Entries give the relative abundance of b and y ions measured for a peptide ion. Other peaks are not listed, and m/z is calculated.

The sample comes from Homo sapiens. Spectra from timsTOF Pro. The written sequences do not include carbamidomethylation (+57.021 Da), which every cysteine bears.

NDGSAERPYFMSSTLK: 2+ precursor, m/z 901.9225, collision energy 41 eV
260.197 959 y2
361.245 355 y3
374.131 644 b4
448.277 723 y4
535.309 999 y5
574.210 368 b6
666.349 723 y6
730.311 158 b7
813.417 145 y7
976.481 473 y8
990.428 421 b9
1073.534 158 y9
1137.496 315 b10
1229.635 276 y10
1516.746 171 y13
1656.732 473 b15

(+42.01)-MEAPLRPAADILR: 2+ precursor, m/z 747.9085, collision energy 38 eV
288.203 316 y2
303.101 703 b2
374.138 102 b3
401.287 999 y3
471.191 296 b4
516.314 530 y4
584.275 928 b5
740.376 459 b6
755.441 102 y7
908.466 438 b8
1094.530 122 b10
1121.679 438 y10
1320.698 418 b12

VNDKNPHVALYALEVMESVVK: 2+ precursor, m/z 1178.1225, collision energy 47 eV
329.146 860 b3
345.250 768 y3
432.282 615 y4
457.241 630 b4
561.324 415 y5
571.283 999 b5
668.336 154 b6
692.365 184 y6
791.433 615 y7
805.395 338 b7
904.464 676 b8
920.476 692 y8
975.501 645 b9
1033.560 922 y9
1088.585 400 b10
1104.597 907 y10
1251.648 415 b11
1267.660 154 y11
1451.781 400 y13
1564.812 599 b14

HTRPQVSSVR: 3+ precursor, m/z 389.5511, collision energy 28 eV
395.215 922 b3
448.251 500 y4
515.294 999 y9^2
547.320 256 y5
620.326 333 b5
772.431 525 y7

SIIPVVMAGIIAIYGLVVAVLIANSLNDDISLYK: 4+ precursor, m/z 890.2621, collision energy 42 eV
314.207 428 b3
423.260 285 y3
427.219 999 y7^2
510.292 657 y4
623.376 799 y5
740.438 614 b7
853.430 628 y7
868.496 542 b9
967.473 285 y8
1080.557 143 y9
1167.589 171 y10
1281.632 357 y11
1352.669 314 y12

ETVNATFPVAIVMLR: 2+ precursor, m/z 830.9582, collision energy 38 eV
231.098 646 b2
288.203 828 y2
330.166 999 b3
419.243 573 y3
444.209 621 b4
515.246 500 b5
518.312 804 y4
616.294 414 b6
631.396 122 y5
702.433 500 y6
763.362 560 b7
898.554 950 y8
1045.623 134 y9
1146.670 475 y10
1217.708 548 y11
1331.750 122 y12

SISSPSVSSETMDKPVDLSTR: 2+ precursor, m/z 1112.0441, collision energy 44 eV
363.199 628 y3
375.187 371 b4
476.283 999 y4
591.310 400 y5
658.341 657 b7
787.431 771 y7
832.405 143 b9
915.526 314 y8
1062.495 385 b11